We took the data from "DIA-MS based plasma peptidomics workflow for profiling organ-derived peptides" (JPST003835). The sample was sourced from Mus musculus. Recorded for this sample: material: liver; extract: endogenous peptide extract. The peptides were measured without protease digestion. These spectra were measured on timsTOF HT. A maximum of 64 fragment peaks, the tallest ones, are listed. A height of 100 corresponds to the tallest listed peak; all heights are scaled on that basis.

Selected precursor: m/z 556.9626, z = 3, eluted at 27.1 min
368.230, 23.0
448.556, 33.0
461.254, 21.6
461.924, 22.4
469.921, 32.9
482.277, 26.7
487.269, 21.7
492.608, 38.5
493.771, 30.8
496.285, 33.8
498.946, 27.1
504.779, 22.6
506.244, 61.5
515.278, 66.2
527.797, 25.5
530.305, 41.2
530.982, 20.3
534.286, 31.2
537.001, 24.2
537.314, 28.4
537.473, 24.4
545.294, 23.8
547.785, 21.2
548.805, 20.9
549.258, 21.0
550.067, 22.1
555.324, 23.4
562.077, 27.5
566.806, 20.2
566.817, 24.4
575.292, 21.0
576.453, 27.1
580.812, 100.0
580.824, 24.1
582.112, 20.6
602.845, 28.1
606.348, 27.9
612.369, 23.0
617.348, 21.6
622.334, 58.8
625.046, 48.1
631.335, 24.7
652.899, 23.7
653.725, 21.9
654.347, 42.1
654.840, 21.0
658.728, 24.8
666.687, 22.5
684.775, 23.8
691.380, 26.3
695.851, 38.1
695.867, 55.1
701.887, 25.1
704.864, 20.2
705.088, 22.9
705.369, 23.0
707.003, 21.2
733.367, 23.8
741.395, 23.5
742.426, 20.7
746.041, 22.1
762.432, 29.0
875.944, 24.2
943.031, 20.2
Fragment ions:
b10²⁺ 580.812
b4 506.244
b12-H2O²⁺ 695.867
b11²⁺ 654.347
b9²⁺ 545.294
b6 733.367
b12²⁺+i 705.369
b12²⁺ 704.864
Peptide: RDPHLNKDLAFTLE (prob. 90%)
PTMs: none; Elemental formula: C74H117N21O23; Calculated mass: 1667.8631 Da; Explained intensity: 19%; Backbone bonds with an ion: 6 of 13; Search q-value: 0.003; Source protein: NADP-dependent malic enzyme (Me1, P06801); Protein positions: 20-33; Organism: Mus musculus; Observed mass: 1667.866 Da